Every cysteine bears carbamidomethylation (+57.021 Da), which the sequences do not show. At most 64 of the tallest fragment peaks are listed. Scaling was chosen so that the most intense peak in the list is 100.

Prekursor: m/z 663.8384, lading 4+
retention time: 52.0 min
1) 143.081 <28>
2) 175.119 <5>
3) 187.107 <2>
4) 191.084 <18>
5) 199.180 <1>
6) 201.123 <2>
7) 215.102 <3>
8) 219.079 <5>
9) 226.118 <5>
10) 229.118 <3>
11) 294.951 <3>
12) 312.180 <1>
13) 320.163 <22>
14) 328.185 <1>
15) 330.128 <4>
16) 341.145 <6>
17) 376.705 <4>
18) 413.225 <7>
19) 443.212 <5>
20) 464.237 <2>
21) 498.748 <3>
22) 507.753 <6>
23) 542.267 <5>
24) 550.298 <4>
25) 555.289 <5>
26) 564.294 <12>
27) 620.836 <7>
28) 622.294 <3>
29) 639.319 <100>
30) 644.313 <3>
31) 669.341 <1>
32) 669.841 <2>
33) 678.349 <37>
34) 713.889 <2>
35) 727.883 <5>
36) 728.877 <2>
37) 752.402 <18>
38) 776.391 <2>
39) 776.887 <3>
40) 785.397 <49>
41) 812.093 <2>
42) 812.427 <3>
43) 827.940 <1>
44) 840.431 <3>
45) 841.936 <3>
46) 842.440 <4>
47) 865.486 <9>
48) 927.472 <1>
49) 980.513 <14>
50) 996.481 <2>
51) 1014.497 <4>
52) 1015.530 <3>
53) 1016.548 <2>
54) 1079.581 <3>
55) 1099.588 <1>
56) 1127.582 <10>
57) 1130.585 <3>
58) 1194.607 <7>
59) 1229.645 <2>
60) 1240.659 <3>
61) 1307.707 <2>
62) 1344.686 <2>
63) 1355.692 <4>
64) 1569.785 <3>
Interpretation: SMPQDFRPVSSIIDVDILPETHR, 99%
Modified residues: none
Chemical formula: C116H186N32O37S
Bond coverage: 11 of 22
Source protein: Partitioning defective 6 homolog beta (PARD6B, Q9BYG5)
Taxon: Homo sapiens
Neutral mass: 2651.324 Da
Assignments:
mz,ion
639.319,y5
320.163,y5²⁺
191.084,a2
752.402,y6
980.513,y8
865.486,y7
413.225,y3
1194.607,y10
341.145,internal-PQD
219.079,b2
226.118,internal-PQ
443.212,internal-IDVD
542.267,y4
175.119,y1
376.705,y6²⁺
330.128,internal-DVD
229.118,internal-ID
644.313,internal-PQDFR
1079.581,y9
215.102,internal-DV
812.427,y21³⁺ isotope
622.294,y5-NH3
201.123,internal-SI
187.107,internal-VS
812.093,y21³⁺
328.185,internal-IDV
312.180,y2

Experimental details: The origin of the sample is Homo sapiens. These are HCD spectra.